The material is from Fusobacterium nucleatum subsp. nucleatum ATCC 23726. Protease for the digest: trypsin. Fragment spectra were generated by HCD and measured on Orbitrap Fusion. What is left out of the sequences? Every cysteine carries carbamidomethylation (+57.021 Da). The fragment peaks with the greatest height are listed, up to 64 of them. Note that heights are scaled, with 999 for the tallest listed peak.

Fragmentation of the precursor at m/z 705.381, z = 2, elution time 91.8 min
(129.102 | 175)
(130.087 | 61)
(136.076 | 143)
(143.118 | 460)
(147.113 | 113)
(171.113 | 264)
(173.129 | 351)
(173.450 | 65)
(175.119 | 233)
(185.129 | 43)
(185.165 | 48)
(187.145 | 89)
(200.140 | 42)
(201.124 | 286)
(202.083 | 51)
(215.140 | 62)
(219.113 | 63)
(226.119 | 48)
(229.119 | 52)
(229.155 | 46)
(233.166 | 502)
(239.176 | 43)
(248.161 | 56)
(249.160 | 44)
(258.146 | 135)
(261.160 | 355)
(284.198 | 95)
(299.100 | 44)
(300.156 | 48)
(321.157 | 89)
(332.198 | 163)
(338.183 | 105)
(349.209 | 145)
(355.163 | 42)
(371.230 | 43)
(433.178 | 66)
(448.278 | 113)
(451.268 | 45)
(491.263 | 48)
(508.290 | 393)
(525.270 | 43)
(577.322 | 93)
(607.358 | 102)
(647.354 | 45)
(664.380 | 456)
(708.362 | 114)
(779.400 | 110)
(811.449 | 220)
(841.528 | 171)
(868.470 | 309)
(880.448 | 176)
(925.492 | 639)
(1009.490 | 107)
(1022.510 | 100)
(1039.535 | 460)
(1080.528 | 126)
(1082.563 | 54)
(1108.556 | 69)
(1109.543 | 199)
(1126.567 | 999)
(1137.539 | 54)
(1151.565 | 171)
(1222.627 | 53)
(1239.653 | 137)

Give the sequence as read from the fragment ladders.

From precursor m/z 705.381 and charge 2+, the neutral mass comes to 1408.747 Da.

y ions: C-terminus first, starting mass water plus a proton (19.018):
y1 175.119: +156.101 = R
y2 338.183: +163.064 = Y
y3 451.268: +113.085 = L/I
y4 508.290: +57.022 = G
y5 607.358: +99.068 = V
y6 664.380: +57.022 = G
y7 811.449: +147.069 = F
y8 868.470: +57.021 = G
y9 925.492: +57.022 = G
y10 1039.535: +114.043 = N
y11 1126.567: +87.032 = S
y12 1239.653: +113.086 = L/I
Beyond the last y ion, up to the whole peptide (MH+): 170.10 = a gap consistent with A + V, or G + L/I

b ladder, starting at 1.007 for a proton, read from the N-terminus:
b2 171.113: +170.106 = a gap consistent with A + V, or G + L/I
b3 284.198: +113.085 = L/I
b4 371.230: +87.032 = S

These steps get as far as [170.106 Da]LSNGGFGVGLYR, leaving the gaps open. Each L may be isoleucine.

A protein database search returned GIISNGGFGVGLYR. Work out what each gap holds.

170.106: GI, 170.106 by calculation
The whole peptide comes to 1408.746 Da, against 1408.747 measured.

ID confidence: confident
Fragment ions: 136.076 immonium Y | 143.118 a2 | 171.113 b2 | 173.129 internal IS-CO | 175.119 y1 | 201.124 internal IS | 202.083 internal SN | 284.198 b3 | 321.157 y2-NH3 | 338.183 y2 | 371.230 b4 | 451.268 y3 | 491.263 y4-NH3 | 508.290 y4 | 525.270 b6-NH3 | 607.358 y5 | 647.354 y6-NH3 | 664.380 y6 | 811.449 y7 | 868.470 y8 | 925.492 y9 | 1022.510 y10-NH3 | 1039.535 y10 | 1108.556 y11-H2O | 1109.543 y11-NH3 | 1126.567 y11 | 1222.627 y12-NH3 | 1239.653 y12
Likely interfering peptide: LFAAETAMEVTTK (2+), giving 147.113 y1 | 248.161 y2 | 261.160 b2 | 332.198 b3 | 349.209 y3 | 448.278 y4 | 577.322 y5 | 708.362 y6 | 779.400 y7 | 880.448 y8 | 1009.490 y9 | 1080.528 y10 | 1151.565 y11